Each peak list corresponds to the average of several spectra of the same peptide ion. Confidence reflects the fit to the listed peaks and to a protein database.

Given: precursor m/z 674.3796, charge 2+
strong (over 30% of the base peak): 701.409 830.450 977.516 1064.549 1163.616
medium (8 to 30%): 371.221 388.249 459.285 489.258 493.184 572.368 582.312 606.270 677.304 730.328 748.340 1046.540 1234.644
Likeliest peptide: IAVSFEELAAVAK (confidence 0.99)
Molecular formula: C62H102N14O19; Intensity explained: 89%; Cleavages seen: 9 of 12; Order not fixed by the main ion series: A10-K13
Labelled peaks:
b4	371.22
y4	388.25
y5	459.29
y9(2+)	489.26
int(SFEE)	493.18
y6	572.37
y11(2+)	582.31
y7	701.41
y8	830.45
y9	977.52
y10-18	1046.54
y10	1064.55
y11	1163.62
y12	1234.64

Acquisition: Material from Zea mays was analysed. How were the ions fragmented? By CID.